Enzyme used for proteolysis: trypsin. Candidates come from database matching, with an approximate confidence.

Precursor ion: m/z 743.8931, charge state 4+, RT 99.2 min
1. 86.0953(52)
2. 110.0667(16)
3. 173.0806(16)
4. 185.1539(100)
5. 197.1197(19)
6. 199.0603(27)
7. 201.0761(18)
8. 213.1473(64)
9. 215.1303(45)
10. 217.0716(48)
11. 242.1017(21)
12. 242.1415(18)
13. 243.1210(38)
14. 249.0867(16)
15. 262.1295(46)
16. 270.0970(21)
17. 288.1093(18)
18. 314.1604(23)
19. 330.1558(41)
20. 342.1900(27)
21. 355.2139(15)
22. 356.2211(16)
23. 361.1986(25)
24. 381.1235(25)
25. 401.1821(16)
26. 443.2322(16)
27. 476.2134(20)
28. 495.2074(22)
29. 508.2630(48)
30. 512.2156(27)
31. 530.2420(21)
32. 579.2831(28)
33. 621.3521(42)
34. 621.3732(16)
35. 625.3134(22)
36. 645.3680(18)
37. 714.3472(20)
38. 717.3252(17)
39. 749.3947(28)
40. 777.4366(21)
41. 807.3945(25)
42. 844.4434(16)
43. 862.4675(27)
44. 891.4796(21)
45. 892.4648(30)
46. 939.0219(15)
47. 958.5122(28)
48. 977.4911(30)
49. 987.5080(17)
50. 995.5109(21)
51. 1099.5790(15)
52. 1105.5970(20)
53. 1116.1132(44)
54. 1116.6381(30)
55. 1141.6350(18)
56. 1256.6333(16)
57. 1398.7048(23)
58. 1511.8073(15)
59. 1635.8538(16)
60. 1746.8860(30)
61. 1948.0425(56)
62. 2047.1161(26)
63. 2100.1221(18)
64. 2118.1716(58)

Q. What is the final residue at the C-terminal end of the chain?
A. Lysine (K)

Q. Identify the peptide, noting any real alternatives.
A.
* VLEASELLAVAIQHEIDHLNGVLFVDK, 0.99

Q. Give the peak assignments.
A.
- 86.0953: Imm-L/I
- 262.1295: y_2
- 342.1900: b_3
- 361.1986: y_3
- 495.2074: internal HEID
- 508.2630: y_4
- 621.3521: y_5
- 777.4366: y_7
- 891.4796: y_8
- 939.0219: y_16^2
- 958.5122: y_26^3
- 987.5080: y_9-NH3
- 1116.1132: y_20^2
- 1141.6350: y_10
- 1256.6333: y_11
- 1635.8538: y_14
- 1746.8860: y_15-NH3
- 1948.0425: y_17
- 2047.1161: y_18
- 2100.1221: y_19-H2O
- 2118.1716: y_19